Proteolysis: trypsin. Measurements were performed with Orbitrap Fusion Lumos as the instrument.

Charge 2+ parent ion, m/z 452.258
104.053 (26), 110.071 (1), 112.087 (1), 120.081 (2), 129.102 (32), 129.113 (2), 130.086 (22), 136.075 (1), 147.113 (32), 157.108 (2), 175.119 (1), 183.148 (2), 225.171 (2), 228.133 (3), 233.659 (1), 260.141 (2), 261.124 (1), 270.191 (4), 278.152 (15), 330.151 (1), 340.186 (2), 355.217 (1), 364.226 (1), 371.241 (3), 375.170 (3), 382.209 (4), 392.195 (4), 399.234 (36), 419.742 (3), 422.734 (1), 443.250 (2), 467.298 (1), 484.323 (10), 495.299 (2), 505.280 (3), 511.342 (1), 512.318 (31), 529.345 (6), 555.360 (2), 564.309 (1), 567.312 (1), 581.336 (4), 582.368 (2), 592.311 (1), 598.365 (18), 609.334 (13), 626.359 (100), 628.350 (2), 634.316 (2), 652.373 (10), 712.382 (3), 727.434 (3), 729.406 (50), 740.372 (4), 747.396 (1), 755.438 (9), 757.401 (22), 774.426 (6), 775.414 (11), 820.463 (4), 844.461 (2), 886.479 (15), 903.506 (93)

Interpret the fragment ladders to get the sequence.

The neutral mass is 902.501 Da for the 2+ precursor at m/z 452.258.

y-ion ladder, read starting at the C-terminus, from H2O plus a proton (19.018):
y1 147.113: +128.095 = K
y2 278.152: +131.039 = M
y3 392.195: +114.043 = N
y4 505.280: +113.085 = L/I
y5 634.316: +129.036 = E
The gap from the last y ion to the whole peptide (MH+) is 269.19, which corresponds to a gap, perhaps L/I + R

The b series is read from the N-terminus and starts from a proton (1.007):
b2 270.191: +269.184 = a gap, perhaps L/I + R
b3 399.234: +129.043 = E
b4 512.318: +113.084 = L/I
b5 626.359: +114.041 = N
b6 757.401: +131.042 = M
What is left from the last b ion to MH+ less water: 128.10 = K

Result: [gap 269.184]ELNMK, incomplete where a mass is shown. L stands for leucine or isoleucine, which have the same mass.

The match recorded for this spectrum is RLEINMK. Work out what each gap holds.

RL weighs 269.185, for the gap of 269.184.
The peptide's calculated mass is 902.501 Da.

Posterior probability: 99%
Assigned peaks: imm. M (104.053), imm. R-NH3 (112.087), y1-H2O (129.102), a1 (129.113), y1-NH3 (130.086), y1 (147.113), IN internal (228.133), y2-H2O (260.141), y2-NH3 (261.124), b2 (270.191), y2 (278.152), a3 (371.241), y3-NH3 (375.170), b3-NH3 (382.209), y3 (392.195), b3 (399.234), precursor-H2O++ (443.250), a4 (484.323), y4 (505.280), b4 (512.318), a5 (598.365), b5-NH3 (609.334), b5 (626.359), y5 (634.316), a6 (729.406), b6-NH3 (740.372), b6 (757.401), precursor (903.506)